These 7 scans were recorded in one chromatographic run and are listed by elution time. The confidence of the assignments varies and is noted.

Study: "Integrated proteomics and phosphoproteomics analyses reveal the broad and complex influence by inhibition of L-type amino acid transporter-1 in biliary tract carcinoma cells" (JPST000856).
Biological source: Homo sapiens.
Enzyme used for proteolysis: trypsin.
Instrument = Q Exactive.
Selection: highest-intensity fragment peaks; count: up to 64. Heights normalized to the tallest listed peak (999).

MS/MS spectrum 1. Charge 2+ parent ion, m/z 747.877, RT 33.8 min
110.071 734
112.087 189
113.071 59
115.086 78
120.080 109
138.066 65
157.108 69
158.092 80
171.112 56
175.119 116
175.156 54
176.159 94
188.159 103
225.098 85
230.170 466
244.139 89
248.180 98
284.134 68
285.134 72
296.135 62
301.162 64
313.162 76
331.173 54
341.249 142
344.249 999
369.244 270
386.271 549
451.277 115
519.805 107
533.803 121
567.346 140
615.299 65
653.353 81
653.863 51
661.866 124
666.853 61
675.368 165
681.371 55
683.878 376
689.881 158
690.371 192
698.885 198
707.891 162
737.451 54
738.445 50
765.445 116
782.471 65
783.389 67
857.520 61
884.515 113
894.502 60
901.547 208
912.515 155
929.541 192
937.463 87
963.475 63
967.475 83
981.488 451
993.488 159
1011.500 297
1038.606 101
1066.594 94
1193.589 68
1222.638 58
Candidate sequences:
1. [TMT6plex]-RPTPTFHSS[Phospho]R 90%
2. [TMT6plex]-RPTPTFHS[Phospho]SR 10%
Intensity explained: 43% | Backbone bonds with an ion: 5 of 9 | Protein match: Microtubule-actin cross-linking factor 1, isoforms 6/7 (MACF1, O94854) | Organism: Homo sapiens | Neutral mass: 1493.739 Da
Fragment ions for the first candidate: imm H (110.071), imm R-NH3 (112.087), imm F (120.080), y1-H2O (157.108), y1-NH3 (158.092), y1 (175.119), cleaved tag (230.170), y2-H3PO4 (244.139), y3-H3PO4 (331.173), b1 (386.271), b7++ (533.803), b3-NH3 (567.346), y5-H3PO4 (615.299), precursor-H3PO4++ (698.885), b5-NH3 (765.445), b5 (782.471), a6 (901.547), b6-NH3 (912.515), b6 (929.541), y9-H3PO4 (1011.500), a7 (1038.606), b7 (1066.594)

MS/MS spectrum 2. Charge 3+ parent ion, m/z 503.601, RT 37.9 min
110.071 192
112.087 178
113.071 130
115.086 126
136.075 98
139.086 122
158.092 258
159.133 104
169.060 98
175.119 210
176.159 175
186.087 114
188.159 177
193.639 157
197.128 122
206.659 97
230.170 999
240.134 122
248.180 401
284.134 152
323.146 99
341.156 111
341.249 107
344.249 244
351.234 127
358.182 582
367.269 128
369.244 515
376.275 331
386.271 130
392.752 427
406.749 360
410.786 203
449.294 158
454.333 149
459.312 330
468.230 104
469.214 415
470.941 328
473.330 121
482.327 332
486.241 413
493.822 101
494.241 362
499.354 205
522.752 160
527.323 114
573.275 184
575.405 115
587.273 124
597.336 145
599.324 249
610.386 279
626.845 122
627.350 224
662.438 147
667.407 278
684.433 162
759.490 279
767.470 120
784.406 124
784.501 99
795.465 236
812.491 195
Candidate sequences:
1. [TMT6plex]-RLQGQLQGGS[Phospho]R 99%
Intensity explained: 43% | Backbone bonds with an ion: 6 of 10 | Protein match: Conserved oligomeric Golgi complex subunit 5 (COG5, Q9UP83) | Organism: Homo sapiens | Neutral mass: 1507.781 Da
Fragment ions: imm R-NH3 (112.087), y1-NH3 (158.092), y1 (175.119), b1++ (193.639), cleaved tag (230.170), y4-H3PO4 (358.182), b1 (386.271), b5++ (406.749), precursor-H3PO4+++ (470.941), b2-NH3 (482.327), y5-H3PO4 (486.241), b2 (499.354), b7++ (527.323), y6-H3PO4 (599.324), b3-NH3 (610.386), b4-NH3 (667.407), b4 (684.433), y8-H3PO4 (784.406), a5 (784.501), b5-NH3 (795.465), b5 (812.491)

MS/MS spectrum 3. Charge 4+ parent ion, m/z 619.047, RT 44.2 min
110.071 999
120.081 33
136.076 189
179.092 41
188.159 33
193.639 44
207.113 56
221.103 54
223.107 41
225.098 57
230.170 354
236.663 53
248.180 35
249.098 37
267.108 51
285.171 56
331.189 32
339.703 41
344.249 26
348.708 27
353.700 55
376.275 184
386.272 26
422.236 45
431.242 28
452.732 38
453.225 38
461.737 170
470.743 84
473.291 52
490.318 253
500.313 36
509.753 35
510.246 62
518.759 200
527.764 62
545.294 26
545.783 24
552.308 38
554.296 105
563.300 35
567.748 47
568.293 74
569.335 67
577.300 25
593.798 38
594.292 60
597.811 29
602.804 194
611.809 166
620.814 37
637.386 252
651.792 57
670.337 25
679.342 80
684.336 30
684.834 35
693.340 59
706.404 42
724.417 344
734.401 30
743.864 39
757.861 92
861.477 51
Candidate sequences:
1. [TMT6plex]-RNS[Phospho]HTDNVSYEHSFNK[TMT6plex] 99%
Intensity explained: 73% | Backbone bonds with an ion: 10 of 15 | Protein match: Adhesion G-protein coupled receptor G6 (ADGRG6, Q86SQ4) | Organism: Homo sapiens | Neutral mass: 2472.159 Da
Fragment ions: imm H (110.071), imm F (120.081), imm Y (136.076), b1++ (193.639), HS internal (225.098), cleaved tag (230.170), EH-H2O internal (249.098), EH internal (267.108), b3-H3PO4++ (285.171), b4-H3PO4++ (353.700), y1 (376.275), b1 (386.272), y5-H2O++ (422.236), y5++ (431.242), b6-H3PO4++ (461.737), y2-NH3 (473.291), y2 (490.318), b2 (500.313), b7-H3PO4++ (518.759), b7++ (567.748), b8-H3PO4++ (568.293), b3-H3PO4 (569.335), y7++ (577.300), b9-H3PO4++ (611.809), y8++ (620.814), y3 (637.386), b9-H2O++ (651.792), b10-H3PO4++ (693.340), y4-H2O (706.404), y4 (724.417), b11-H3PO4++ (757.861), y5 (861.477)

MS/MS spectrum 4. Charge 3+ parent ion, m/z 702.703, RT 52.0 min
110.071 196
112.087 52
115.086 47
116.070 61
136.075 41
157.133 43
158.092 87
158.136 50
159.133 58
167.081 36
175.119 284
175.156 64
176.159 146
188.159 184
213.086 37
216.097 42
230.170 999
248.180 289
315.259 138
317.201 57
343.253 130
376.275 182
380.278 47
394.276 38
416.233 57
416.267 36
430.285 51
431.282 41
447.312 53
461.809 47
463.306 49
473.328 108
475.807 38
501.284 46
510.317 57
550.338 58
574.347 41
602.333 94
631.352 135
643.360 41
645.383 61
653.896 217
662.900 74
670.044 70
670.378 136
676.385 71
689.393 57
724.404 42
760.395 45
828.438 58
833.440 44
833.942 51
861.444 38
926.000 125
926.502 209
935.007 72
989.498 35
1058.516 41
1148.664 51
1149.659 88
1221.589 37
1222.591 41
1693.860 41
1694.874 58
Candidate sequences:
1. [TMT6plex]-ISK[TMT6plex]YS[Phospho]QTESQQIR 99%
Intensity explained: 45% | Backbone bonds with an ion: 9 of 12 | Protein match: Polyamine-transporting ATPase 13A3 (ATP13A3, Q9H7F0) | Organism: Homo sapiens | Neutral mass: 2105.087 Da
Fragment ions: imm R-NH3 (112.087), imm Y (136.075), y1-NH3 (158.092), y1 (175.119), cleaved tag (230.170), a1 (315.259), b1 (343.253), b3++ (394.276), b2 (430.285), b4++ (475.807), b5-H3PO4++ (510.317), b6-H3PO4++ (574.347), y5 (631.352), precursor-H3PO4+++ (670.044), precursor-H3PO4+++ iso1 (670.378), b8-H3PO4++ (689.393), y6 (760.395), y12-H3PO4++ (833.440), y12-H3PO4++ iso1 (833.942), y7 (861.444), y8 (989.498), y9-H3PO4 (1058.516), y10-H3PO4 (1221.589), y10-H3PO4 iso1 (1222.591)

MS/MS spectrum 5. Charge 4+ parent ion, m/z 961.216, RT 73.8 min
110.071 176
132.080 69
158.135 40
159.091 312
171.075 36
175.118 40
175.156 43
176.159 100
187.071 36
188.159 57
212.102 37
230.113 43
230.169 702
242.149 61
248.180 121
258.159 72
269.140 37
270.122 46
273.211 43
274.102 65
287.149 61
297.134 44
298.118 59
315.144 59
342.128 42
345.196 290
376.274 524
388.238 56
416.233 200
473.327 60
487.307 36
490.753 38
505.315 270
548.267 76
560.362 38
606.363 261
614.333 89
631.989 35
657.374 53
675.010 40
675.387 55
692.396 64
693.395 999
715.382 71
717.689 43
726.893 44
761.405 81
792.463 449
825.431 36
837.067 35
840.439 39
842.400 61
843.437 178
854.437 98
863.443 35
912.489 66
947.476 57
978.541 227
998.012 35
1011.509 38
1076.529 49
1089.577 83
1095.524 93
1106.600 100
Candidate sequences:
1. [TMT6plex]-DAPTTQHDK[TMT6plex]S[Phospho]GEWQETSGEIQWVSTEK[TMT6plex] 98%
Intensity explained: 80% | Backbone bonds with an ion: 15 of 26 | Protein match: Wings apart-like protein homolog (WAPL, Q7Z5K2) | Organism: Homo sapiens | Neutral mass: 3840.835 Da
Fragment ions: imm H (110.071), imm W (159.091), GE internal (187.071), TQ-H2O internal (212.102), TQ internal (230.113), cleaved tag (230.169), IQ internal (242.149), SGE internal (274.102), WQ-CO internal (287.149), WQ internal (315.144), b1 (345.196), y1 (376.274), a2 (388.238), b2 (416.233), y2-H2O (487.307), b7++ (490.753), y2 (505.315), b8++ (548.267), y3 (606.363), b4 (614.333), y4-H2O (675.387), y4 (693.395), b5 (715.382), b9++ (726.893), b10-H3PO4++ (761.405), y5 (792.463), b6-H2O (825.431), b6 (843.437), b12-H3PO4++ (854.437), b13-H3PO4++ (947.476), y6 (978.541), b14-H3PO4++ (1011.509), y7-NH3 (1089.577), b8 (1095.524), y7 (1106.600)

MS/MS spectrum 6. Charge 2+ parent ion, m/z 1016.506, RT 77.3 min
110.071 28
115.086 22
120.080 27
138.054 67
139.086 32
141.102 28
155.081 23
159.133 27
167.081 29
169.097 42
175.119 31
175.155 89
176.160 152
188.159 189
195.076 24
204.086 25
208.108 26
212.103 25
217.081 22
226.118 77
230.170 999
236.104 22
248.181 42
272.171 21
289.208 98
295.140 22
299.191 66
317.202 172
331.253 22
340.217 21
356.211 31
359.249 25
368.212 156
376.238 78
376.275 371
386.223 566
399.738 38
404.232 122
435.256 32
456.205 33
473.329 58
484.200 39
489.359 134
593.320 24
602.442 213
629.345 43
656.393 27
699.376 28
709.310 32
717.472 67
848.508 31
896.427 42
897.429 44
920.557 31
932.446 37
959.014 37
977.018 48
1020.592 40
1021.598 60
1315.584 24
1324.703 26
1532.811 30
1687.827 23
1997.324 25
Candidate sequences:
1. [TMT6plex]-SSPQS[Phospho]TDTAMDLLK[TMT6plex] 50%
2. [TMT6plex]-SSPQST[Phospho]DTAMDLLK[TMT6plex] 30%
3. [TMT6plex]-SS[Phospho]PQSTDTAMDLLK[TMT6plex] 15%
4. [TMT6plex]-SSPQSTDT[Phospho]AMDLLK[TMT6plex] 5%
Protein match: HMG domain-containing protein 4 (HMGXB4, Q9UGU5) | Organism: Homo sapiens | Neutral mass: 2030.997 Da
Fragment ions for the first candidate: cleaved tag (230.170), a1 (289.208), b1 (317.202), y1-NH3 (359.249), a2 (376.238), y1 (376.275), b2-H2O (386.223), b2 (404.232), y2 (489.359), y3 (602.442), b4 (629.345), y4 (717.472), y5 (848.508), y7 (1020.592)

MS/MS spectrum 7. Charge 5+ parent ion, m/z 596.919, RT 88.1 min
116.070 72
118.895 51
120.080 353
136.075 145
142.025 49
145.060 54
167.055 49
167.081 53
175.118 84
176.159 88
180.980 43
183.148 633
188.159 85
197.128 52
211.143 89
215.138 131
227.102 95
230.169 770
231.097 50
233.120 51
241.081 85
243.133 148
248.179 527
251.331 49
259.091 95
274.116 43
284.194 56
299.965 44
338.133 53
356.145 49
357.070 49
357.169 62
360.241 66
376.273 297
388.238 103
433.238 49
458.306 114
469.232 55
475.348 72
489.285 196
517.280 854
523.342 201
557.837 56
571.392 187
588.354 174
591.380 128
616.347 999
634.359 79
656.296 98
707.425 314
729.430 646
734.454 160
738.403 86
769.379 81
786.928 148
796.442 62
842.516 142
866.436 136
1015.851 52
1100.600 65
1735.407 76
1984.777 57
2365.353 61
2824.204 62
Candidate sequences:
1. [TMT6plex]-GTEVLLEEPLPLETARES[Phospho]PSFK[TMT6plex] 75%
2. [TMT6plex]-GTEVLLEEPLPLET[Phospho]ARESPSFK[TMT6plex] 20%
Protein match: Zinc finger protein 263 (ZNF263, O14978) | Organism: Homo sapiens | Neutral mass: 2979.559 Da
Fragment ions for the first candidate: imm F (120.080), PL-CO internal (183.148), PL internal (211.143), LE-CO internal (215.138), EP internal (227.102), cleaved tag (230.169), TE internal (231.097), EE-H2O internal (241.081), LE internal (243.133), EE internal (259.091), EEP-H2O internal (338.133), EEP internal (356.145), a2 (360.241), y1 (376.273), b2 (388.238), a3 (489.285), b3 (517.280), y2 (523.342), a4 (588.354), b4 (616.347), y4 (707.425), b5 (729.430), y11-H3PO4++ (738.403), y12-H3PO4++ (786.928), b6 (842.516), b8 (1100.600)